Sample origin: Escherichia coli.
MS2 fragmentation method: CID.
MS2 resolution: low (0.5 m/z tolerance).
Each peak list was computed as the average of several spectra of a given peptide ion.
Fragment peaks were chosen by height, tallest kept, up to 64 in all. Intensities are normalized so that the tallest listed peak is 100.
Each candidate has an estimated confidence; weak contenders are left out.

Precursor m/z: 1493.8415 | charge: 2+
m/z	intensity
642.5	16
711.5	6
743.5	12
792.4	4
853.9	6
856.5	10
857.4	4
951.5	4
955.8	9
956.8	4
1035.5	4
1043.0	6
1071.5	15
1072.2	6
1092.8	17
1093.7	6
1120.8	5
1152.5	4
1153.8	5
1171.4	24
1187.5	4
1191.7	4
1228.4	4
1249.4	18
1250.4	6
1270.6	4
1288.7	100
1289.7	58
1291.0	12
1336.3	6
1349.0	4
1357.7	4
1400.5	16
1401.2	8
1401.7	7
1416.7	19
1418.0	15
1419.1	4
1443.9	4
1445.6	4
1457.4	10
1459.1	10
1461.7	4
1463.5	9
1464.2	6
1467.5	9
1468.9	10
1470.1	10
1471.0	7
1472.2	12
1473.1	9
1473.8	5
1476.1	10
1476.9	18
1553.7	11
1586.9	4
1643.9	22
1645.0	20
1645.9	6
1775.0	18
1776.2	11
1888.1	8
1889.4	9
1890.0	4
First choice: VSSSEGVTVGPVLMGVAKPVHVLTPIASVR [99%]
Mods: none
Theoretical neutral mass: 2985.6685 Da
Matched intensity: 60%
Bond coverage: 15 of 29
Source protein: NADP-dependent malic enzyme (maeB, P76558)
Protein positions: 712-741
Protein's organism: Escherichia coli
Residues the ladder does not order: V1-E5, G6-V7, V9-V12, V16-A17, P25-R30
Peaks accounted for:
  1288.7 y12
  1289.7 y12 M+1
  1171.4 y23++
  1643.9 y16
  1645.0 y16 M+1
  1416.7 y13
  1249.4 y25++
  1775.0 y17
  1092.8 y10
  1400.5 b15
  642.5 y6
  1071.5 a12 or y21++
  743.5 y7
  1776.2 y17 M+1
  856.5 y8
  955.8 y9
  1888.1 y18
  1093.7 y10 M+1
  1120.8 y22++
  857.4 y8 M+1
  1270.6 y12-H2O
  1191.7 y11
  1586.9 y15
  956.8 y9 M+1